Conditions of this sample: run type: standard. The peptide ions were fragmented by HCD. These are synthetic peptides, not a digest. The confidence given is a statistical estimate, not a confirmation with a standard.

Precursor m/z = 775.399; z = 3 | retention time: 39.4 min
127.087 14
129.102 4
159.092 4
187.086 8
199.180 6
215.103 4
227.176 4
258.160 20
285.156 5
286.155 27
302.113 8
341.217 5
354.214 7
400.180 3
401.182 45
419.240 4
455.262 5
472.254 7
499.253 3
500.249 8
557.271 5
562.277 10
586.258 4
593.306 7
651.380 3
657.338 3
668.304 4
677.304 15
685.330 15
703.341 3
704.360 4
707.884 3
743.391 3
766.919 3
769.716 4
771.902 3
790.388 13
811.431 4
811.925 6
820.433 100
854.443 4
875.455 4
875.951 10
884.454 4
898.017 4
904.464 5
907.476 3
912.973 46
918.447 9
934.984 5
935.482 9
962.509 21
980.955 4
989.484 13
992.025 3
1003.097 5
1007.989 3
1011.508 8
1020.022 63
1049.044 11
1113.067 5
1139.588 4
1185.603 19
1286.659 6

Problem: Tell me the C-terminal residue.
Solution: R = arginine.

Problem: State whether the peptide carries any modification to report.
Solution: Yes, the peptide carries carbamidomethylation on C18.

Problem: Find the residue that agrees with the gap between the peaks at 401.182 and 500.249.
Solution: The separation is 99.067, consistent with valine (V) at residue mass 99.068.

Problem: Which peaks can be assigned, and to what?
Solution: y4 at 562.277, y5 at 677.304, y6 at 790.388, y7 at 918.447, y8 at 989.484, y10 at 1185.603, y10^2 at 593.306, y11 at 1286.659, y12^2 at 707.884, y13^2 at 743.391, y14^2 at 771.902, y15^2 at 820.433, y16^2 at 884.454, y17^2 at 912.973, y18^2 at 962.509, y19^2 at 1020.022, y20^2 at 1113.067, b2 at 286.155, b3 at 401.182, b4 at 500.249, b5 at 557.271, b6 at 685.330, b11 at 1139.588, y15-18^2 at 811.431, y15-17^2 at 811.925, y16-18^2 at 875.455, y16-17^2 at 875.951, y17-17^2 at 904.464, y19-17^2 at 1011.508, b6-17 at 668.304, a2 at 258.160, a4 at 472.254, a6 at 657.338, precursor-17^3 at 769.716, int. DV at 215.103, int. VGQ at 285.156, int. WD at 302.113, int. PGAK at 354.214, int. DVGQ at 400.180, int. PGAKT at 455.262, Imm-W at 159.092

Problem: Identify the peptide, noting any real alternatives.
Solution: VWDVGQPGAKTPVAQLDC[Carbamidomethyl]LNR
Probability correct: 0.99